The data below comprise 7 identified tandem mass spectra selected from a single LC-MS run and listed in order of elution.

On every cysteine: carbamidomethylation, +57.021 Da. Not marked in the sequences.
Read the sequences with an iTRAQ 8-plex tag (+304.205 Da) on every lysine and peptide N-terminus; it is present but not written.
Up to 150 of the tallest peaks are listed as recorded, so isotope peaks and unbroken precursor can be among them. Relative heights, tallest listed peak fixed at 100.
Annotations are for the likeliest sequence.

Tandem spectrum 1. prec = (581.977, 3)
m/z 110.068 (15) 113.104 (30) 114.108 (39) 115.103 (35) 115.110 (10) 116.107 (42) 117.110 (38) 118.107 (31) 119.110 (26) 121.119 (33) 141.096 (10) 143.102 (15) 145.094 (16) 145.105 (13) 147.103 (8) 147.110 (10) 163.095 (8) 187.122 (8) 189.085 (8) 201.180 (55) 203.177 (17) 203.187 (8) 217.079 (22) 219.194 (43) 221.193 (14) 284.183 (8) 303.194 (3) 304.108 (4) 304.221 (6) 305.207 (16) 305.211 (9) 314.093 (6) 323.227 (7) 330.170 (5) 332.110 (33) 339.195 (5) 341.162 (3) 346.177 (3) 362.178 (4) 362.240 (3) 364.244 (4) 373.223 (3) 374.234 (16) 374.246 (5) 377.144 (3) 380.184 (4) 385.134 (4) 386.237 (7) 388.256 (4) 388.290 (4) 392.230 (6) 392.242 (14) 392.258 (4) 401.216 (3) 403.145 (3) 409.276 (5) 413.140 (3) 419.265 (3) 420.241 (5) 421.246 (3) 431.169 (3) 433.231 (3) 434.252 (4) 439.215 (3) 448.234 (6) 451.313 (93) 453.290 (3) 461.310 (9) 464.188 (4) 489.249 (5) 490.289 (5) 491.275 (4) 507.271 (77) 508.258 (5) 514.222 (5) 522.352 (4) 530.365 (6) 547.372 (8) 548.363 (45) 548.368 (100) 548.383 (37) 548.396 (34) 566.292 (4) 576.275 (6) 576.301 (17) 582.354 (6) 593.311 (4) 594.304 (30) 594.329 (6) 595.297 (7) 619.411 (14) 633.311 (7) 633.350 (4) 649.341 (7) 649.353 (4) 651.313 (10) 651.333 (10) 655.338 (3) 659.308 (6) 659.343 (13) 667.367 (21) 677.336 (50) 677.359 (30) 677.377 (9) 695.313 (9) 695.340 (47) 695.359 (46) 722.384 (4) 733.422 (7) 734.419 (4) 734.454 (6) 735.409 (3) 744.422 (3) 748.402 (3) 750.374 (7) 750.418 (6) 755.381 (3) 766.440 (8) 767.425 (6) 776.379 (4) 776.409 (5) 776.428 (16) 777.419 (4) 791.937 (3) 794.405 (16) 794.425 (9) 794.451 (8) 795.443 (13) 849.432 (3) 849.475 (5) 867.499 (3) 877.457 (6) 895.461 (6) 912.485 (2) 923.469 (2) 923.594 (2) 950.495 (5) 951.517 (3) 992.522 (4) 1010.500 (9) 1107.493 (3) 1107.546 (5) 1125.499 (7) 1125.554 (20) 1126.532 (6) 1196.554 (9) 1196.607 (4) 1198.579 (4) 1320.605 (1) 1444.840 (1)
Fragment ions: y1 +K = 451.313, y2 +P = 548.368, y3 +A = 619.411, y5 +DD = 849.475, y6 +T = 950.495, b1 +S = 392.242, b2 +D = 507.271, b3 +S = 594.304, b4 +T = 695.359, b5 +V = 794.425, b6 +T = 895.461, b7 +D = 1010.500, b8 +D = 1125.499, b9 +A = 1196.554, b4-18 = 677.336, b5-18 = 776.409, b6-18 = 877.457, b8-18 = 1107.493, a1 = 364.244, prec-17(3+) = 576.301, int(TDD) = 332.110, int(TDDA) = 403.145, intact tag = 305.211, reporter ion = 113.104, reporter ion = 114.108, reporter ion = 115.103, reporter ion = 115.110, reporter ion = 116.107, reporter ion = 117.110, reporter ion = 118.107, reporter ion = 119.110, reporter ion = 121.119, b5-18 M+1 = 777.419
Candidates:
1. SDSTVTDDAPK - 0.99
Formula: C59[13C]14H122N18[15N]2O28; Calculated monoisotopic mass: 1742.9148 Da; Bonds covered: 10 of 10

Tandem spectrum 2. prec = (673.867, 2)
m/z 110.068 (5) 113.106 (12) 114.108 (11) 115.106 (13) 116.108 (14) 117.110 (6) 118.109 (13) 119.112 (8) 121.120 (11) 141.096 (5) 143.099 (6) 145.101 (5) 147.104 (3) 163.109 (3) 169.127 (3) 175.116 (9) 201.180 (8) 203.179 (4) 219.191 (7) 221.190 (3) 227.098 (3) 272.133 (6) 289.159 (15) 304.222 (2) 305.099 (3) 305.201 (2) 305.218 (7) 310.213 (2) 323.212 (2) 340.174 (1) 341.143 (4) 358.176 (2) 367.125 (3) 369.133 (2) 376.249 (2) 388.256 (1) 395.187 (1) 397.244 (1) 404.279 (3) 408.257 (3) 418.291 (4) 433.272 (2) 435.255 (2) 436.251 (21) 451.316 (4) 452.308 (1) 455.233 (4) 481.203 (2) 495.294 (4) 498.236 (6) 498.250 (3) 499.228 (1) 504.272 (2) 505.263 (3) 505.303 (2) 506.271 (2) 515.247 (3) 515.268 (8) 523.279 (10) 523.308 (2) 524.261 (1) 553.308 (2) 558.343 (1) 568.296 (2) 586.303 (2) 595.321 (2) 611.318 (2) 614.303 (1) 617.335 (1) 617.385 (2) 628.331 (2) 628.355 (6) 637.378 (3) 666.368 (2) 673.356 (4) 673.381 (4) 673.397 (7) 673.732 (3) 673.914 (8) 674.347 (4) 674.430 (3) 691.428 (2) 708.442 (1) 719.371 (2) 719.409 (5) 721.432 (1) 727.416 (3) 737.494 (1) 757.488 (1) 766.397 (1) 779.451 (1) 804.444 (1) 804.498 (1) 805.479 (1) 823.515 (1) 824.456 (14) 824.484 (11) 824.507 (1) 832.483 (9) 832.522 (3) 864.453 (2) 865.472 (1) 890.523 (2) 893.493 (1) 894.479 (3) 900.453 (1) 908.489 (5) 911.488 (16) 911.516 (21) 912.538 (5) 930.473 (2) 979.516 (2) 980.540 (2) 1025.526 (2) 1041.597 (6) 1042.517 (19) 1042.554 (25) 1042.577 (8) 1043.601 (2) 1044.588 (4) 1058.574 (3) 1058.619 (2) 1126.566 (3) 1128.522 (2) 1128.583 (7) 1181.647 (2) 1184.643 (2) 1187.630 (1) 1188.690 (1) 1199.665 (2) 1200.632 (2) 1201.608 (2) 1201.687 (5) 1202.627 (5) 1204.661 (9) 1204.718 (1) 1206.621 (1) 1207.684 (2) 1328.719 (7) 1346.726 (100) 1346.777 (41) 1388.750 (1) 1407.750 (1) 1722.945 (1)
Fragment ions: y1 +R = 175.116, y2 +N = 289.159, y4 +PE = 515.247, y5 +L = 628.331, y6 +V = 727.416, y7 +P = 824.456, y8 +S = 911.488, b1 +M = 436.251, b2 +S = 523.279, b4 +PV = 719.409, b5 +L = 832.483, b7 +PE = 1058.574, y2-17 = 272.133, y4-17 = 498.236, y5-17 = 611.318, y8-18 = 893.493, b2-18 = 505.263, b6-18 = 911.516, a1 = 408.257, a2 = 495.294, prec = 1346.726, int(PEN) = 341.143, int(SPVL) = 397.244, reporter ion = 113.106, reporter ion = 114.108, reporter ion = 115.106, reporter ion = 116.108, reporter ion = 117.110, reporter ion = 118.109, reporter ion = 119.112, reporter ion = 121.120, b2-18 M+1 = 506.271
Candidates:
1. MSPVLPENR - 0.99
Formula: C51[13C]7H99N16[15N]O17S; Calculated monoisotopic mass: 1345.7331 Da; Bonds covered: 7 of 8

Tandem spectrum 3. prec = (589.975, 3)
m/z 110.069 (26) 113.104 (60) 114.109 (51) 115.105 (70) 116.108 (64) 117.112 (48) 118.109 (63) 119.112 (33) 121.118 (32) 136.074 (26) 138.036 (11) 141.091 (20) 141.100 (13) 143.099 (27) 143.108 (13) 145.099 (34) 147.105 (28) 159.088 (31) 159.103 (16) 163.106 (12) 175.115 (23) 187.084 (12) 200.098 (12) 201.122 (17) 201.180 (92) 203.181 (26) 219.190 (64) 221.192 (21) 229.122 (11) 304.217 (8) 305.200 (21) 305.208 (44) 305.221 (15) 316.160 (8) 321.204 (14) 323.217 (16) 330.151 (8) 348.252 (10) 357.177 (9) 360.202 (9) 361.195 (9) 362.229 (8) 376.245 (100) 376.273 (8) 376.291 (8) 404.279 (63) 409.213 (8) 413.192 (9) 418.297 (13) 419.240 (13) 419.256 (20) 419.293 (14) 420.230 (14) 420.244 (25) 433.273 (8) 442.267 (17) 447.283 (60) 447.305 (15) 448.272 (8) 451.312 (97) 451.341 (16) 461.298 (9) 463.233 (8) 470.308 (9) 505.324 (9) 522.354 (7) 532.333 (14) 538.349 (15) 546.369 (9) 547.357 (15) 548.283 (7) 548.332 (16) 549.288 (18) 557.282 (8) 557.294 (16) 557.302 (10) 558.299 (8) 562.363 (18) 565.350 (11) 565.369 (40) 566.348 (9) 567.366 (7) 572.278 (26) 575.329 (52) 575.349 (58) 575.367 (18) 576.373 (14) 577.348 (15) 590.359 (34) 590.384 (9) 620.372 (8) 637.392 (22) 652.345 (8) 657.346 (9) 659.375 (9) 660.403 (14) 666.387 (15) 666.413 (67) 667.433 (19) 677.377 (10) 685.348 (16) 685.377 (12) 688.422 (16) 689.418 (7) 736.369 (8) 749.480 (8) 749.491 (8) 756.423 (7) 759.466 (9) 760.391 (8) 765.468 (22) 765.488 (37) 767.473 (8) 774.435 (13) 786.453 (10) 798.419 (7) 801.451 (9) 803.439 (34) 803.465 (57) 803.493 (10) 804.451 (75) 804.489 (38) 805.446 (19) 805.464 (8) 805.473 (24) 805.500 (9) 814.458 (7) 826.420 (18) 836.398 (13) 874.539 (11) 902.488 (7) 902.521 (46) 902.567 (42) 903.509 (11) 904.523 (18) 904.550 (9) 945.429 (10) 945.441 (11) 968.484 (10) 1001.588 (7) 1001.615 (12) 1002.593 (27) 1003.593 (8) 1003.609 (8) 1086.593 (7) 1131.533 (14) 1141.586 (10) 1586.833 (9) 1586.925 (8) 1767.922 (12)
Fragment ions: y1 +K = 451.312, y2 +W = 637.392, b1 +H = 442.267, b2 +D = 557.302, b3 +Q = 685.348, b5 +ME = 945.441, b6 +W = 1131.533, y2-17 = 620.372, y3-18 = 805.464, a3 = 657.346, Imm-H = 110.069, Imm-W = 159.088, intact tag = 305.208, reporter ion = 113.104, reporter ion = 114.109, reporter ion = 115.105, reporter ion = 116.108, reporter ion = 117.112, reporter ion = 118.109, reporter ion = 119.112, reporter ion = 121.118
Candidates:
1. HDQMEWWK - 0.90
Formula: C67[13C]14H118N20[15N]2O20S; Calculated monoisotopic mass: 1766.9024 Da; Bonds covered: 6 of 7
Likely co-fragmented peptide: AAQLDVVVTNK (3+), giving b2 = 447.283, b4 = 688.422, y4 = 765.468, b6 = 902.521, b7 = 1001.588

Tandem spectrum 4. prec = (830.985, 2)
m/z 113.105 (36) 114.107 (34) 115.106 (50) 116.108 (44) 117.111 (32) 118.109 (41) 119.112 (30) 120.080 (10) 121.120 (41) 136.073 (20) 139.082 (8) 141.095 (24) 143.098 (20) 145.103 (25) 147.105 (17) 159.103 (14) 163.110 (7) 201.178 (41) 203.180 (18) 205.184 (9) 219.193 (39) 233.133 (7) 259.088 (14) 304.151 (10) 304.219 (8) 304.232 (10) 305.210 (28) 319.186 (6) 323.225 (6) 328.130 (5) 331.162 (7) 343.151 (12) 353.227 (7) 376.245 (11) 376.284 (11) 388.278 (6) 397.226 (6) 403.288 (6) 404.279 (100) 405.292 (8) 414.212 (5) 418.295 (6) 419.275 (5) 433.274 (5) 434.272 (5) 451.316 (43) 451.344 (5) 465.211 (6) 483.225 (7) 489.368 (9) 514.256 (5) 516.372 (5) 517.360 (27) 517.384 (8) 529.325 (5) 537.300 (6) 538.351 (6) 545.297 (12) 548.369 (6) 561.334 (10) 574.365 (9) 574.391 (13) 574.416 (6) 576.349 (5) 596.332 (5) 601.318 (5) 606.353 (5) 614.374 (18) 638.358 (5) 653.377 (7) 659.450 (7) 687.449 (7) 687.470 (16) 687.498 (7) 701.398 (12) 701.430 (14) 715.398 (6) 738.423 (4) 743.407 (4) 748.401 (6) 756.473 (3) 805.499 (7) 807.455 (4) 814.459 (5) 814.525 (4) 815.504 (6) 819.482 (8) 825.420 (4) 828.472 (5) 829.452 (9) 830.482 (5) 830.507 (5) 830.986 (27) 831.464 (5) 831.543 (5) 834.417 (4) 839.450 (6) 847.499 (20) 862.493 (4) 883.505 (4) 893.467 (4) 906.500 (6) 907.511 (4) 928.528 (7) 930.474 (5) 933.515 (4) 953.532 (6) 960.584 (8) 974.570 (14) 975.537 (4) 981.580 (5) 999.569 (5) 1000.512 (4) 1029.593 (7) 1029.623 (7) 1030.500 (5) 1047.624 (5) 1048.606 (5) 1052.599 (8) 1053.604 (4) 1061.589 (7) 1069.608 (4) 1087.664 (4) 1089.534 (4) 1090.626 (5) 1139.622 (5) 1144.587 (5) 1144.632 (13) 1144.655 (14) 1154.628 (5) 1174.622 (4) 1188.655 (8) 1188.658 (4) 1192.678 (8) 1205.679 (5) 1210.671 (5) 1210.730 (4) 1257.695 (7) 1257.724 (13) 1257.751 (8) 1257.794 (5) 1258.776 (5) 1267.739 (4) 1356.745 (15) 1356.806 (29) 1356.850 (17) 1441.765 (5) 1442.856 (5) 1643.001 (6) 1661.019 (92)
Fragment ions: y1 +K = 451.316, y2 +Y = 614.374, y3 +S = 701.398, y7 = 1144.632, y8 +L = 1257.724, b1 +V = 404.279, b2 +L = 517.360, b3 +G = 574.391, b4 +L = 687.470, b5 +C = 847.499, b6 +L = 960.584, b7 +S = 1047.624, b8 +Y = 1210.671, y6-18 = 1069.608, b7-18 = 1029.593, b8-18 = 1192.678, a1 = 376.284, a2 = 489.368, Imm-Y = 136.073, intact tag = 305.210, reporter ion = 113.105, reporter ion = 114.107, reporter ion = 115.106, reporter ion = 116.108, reporter ion = 117.111, reporter ion = 118.109, reporter ion = 119.112, reporter ion = 121.120
Candidates:
1. VLGLCLSYK - 0.99
Formula: C62[13C]14H129N17[15N]2O19S; Calculated monoisotopic mass: 1659.9843 Da; Bonds covered: 8 of 8

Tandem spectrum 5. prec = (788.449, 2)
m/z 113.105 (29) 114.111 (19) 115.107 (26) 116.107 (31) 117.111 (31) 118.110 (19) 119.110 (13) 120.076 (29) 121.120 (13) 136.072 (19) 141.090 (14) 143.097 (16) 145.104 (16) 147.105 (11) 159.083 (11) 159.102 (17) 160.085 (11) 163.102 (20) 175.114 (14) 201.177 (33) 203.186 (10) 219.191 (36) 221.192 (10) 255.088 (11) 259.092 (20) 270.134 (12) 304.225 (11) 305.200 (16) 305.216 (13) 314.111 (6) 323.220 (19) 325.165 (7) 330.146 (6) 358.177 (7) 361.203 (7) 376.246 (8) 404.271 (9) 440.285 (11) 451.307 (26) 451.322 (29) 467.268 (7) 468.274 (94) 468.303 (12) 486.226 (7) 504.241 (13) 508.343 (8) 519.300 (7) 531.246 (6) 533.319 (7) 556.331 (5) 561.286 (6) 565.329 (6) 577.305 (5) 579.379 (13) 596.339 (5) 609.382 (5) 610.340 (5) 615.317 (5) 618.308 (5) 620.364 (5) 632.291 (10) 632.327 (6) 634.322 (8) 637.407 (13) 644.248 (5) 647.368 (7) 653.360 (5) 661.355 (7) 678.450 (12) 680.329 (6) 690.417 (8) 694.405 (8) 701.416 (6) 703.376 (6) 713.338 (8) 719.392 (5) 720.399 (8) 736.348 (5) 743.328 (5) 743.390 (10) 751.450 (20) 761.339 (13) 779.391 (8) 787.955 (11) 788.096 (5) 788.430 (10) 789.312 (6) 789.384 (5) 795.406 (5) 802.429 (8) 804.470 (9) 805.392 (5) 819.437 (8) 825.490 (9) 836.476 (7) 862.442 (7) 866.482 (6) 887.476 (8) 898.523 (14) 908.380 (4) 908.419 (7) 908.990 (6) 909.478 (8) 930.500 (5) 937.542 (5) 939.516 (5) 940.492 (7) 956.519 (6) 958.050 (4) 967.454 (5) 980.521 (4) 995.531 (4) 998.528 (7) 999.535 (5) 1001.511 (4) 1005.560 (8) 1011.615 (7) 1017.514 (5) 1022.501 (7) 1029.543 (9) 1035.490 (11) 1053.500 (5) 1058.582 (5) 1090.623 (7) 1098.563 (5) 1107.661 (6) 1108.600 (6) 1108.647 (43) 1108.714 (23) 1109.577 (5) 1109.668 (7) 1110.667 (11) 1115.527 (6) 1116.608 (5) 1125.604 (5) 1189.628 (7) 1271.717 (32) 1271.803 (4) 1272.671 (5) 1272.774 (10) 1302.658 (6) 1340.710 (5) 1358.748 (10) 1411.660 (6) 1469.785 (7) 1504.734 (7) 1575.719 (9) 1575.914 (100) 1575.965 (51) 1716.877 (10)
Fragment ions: y1 +K = 451.322, y2 +W = 637.407, y4 +GG = 751.450, y5 +F = 898.523, y6 +L = 1011.615, y7 +P = 1108.647, b1 +Y = 468.274, b2 +P = 565.329, b4 +LF = 825.490, b6 +GG = 939.516, b7 +W = 1125.604, a1 = 440.285, intact tag = 305.216, reporter ion = 113.105, reporter ion = 114.111, reporter ion = 115.107, reporter ion = 116.107, reporter ion = 117.111, reporter ion = 118.110, reporter ion = 119.110, reporter ion = 121.120
Candidates:
1. YPLFGGWK - 0.99
Formula: C64[13C]14H114N16[15N]2O16; Calculated monoisotopic mass: 1574.9071 Da; Bonds covered: 6 of 7

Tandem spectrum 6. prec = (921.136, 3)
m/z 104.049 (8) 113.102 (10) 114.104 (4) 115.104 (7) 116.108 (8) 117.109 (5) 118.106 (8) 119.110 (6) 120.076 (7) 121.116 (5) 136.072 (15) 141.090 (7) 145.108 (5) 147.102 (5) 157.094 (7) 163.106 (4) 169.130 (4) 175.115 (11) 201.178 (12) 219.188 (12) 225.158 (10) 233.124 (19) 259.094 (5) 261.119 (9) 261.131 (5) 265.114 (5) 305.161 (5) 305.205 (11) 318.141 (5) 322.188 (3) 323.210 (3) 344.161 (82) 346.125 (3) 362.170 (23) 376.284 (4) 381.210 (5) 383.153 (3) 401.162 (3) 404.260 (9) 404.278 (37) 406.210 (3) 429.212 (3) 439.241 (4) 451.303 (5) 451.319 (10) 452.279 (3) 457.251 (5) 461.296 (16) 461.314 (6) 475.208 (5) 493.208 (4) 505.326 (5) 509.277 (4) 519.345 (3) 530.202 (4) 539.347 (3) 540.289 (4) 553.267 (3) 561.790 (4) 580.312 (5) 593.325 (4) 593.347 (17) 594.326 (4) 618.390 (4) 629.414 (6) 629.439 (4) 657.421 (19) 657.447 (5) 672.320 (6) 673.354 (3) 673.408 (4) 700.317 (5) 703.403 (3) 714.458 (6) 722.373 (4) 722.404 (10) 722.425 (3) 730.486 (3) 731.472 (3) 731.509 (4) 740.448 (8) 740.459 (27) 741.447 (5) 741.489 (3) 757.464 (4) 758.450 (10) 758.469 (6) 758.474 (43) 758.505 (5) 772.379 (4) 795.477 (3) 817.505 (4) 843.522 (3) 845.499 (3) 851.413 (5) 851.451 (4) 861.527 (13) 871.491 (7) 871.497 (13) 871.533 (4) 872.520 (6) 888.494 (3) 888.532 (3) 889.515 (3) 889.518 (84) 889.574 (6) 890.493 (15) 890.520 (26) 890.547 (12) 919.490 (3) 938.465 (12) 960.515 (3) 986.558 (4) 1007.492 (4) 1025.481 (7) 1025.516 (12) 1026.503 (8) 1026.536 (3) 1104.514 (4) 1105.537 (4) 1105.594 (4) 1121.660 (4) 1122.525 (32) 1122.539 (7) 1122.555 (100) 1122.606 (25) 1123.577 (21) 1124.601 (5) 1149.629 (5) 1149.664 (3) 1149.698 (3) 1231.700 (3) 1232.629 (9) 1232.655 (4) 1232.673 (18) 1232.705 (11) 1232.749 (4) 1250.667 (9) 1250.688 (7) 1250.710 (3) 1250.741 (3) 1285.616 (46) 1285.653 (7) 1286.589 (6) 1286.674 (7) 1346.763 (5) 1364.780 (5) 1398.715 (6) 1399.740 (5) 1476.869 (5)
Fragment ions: y1 +R = 175.115, y2 +F = 322.188, y5 +GLT = 593.347, y6 +E = 722.373, y7 +E = 851.413, y8 +S = 938.465, y9 +S = 1025.481, y10 +P = 1122.539, y11 +Y = 1285.616, y12 +L = 1398.715, b1 +V = 404.278, b2 +G = 461.296, b4 +PV = 657.421, b5 +T = 758.469, b6 +M = 889.518, b7 +P = 986.558, b8 +Y = 1149.629, b9 +T = 1250.667, b11 +LL = 1476.869, y2-17 = 305.161, y3-17 = 406.210, y9-18 = 1007.492, y10-18 = 1104.514, y10-17 = 1105.537, y10-17(2+) = 553.267, b5-18 = 740.459, b6-18 = 871.497, b9-18 = 1232.673, a1 = 376.284, int(PYT-18) = 344.161, int(SEE) = 346.125, int(PYT) = 362.170, int(PSSE) = 401.162, int(PVTM) = 429.212, int(TMPY) = 493.208, Imm-M = 104.049, reporter ion = 113.102, reporter ion = 114.104, reporter ion = 115.104, reporter ion = 116.108, reporter ion = 117.109, reporter ion = 118.106, reporter ion = 119.110, reporter ion = 121.116, b6 M+1 = 890.520
Candidates:
1. VGPVTMPYTLLYPSSEEGLTFR - 0.99
Formula: C120[13C]7H197N28[15N]O37S; Calculated monoisotopic mass: 2760.4351 Da; Bonds covered: 18 of 21

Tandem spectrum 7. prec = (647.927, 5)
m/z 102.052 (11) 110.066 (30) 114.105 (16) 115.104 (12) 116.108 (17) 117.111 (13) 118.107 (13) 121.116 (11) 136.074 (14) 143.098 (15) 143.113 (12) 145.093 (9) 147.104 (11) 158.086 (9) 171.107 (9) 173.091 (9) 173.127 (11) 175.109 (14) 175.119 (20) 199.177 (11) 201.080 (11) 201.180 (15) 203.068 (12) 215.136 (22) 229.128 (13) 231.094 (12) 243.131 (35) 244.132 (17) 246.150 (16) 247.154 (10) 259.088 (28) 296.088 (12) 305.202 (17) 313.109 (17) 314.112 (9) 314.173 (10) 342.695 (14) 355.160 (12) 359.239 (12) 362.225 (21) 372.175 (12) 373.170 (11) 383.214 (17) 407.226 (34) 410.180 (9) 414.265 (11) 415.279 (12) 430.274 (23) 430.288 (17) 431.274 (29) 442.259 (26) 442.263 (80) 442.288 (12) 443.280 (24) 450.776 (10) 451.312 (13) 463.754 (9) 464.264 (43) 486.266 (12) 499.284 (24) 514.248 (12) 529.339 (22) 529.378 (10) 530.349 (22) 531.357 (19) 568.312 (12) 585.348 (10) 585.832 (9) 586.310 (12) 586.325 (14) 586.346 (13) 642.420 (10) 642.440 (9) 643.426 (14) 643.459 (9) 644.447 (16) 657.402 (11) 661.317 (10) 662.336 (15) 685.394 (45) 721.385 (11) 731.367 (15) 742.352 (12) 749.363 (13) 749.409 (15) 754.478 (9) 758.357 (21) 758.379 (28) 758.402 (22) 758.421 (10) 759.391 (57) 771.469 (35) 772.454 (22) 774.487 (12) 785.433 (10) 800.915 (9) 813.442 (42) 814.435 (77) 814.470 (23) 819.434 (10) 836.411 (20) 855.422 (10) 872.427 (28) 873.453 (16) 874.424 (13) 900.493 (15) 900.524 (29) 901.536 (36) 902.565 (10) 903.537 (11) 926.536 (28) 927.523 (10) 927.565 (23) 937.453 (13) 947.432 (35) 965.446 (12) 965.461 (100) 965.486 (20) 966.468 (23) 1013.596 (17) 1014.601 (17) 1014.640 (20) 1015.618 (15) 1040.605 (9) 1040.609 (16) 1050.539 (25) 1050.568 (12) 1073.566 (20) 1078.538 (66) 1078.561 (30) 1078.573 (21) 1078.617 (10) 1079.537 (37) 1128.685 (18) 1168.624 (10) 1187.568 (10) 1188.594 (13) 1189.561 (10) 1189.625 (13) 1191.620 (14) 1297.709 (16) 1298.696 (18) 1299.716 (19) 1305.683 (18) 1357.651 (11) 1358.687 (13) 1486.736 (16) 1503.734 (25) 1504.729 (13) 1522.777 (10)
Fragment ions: y1 +R = 175.119, y3 +HA = 383.214, y4 +M = 514.248, y5 +F = 661.317, y6 +P = 758.379, y7 +N = 872.427, y10 +DSL = 1187.568, b2 +GH = 499.284, b3 +S = 586.325, b5 +YS = 836.411, b6 +E = 965.461, b7 +I = 1078.538, b8 +I = 1191.620, b9 +N = 1305.683, y2-17 = 229.128, b3-18 = 568.312, b4-18 = 731.367, b6-18 = 947.432, b11-18 = 1503.734, b24-18(2+) = 1486.736, Imm-Y = 136.074, reporter ion = 114.105, reporter ion = 115.104, reporter ion = 116.108, reporter ion = 117.111, reporter ion = 118.107, reporter ion = 121.116, b6 M+1 = 966.468, b11-18 M+1 = 1504.729
Candidates:
1. GHSYSEIINESVIESVDSLNPFMHAR - 0.90
Formula: C134[13C]7H219N38[15N]O46S; Calculated monoisotopic mass: 3234.5922 Da; Bonds covered: 14 of 25
Likely co-fragmented peptide: HLEELLEELVAIAR (3+), giving y3 = 359.239, y4 = 430.274, y7 = 771.469, b4 = 813.442, y9 = 1013.596

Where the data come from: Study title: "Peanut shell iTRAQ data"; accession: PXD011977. Source species: Arachis hypogaea. Conditions of this sample: run type: fraction series; material: shell; extract: high-pH reversed-phase peptide fraction; itraq channels: mixed treatment conditions. Digestion enzyme: trypsin. Which instrument? TripleTOF 5600.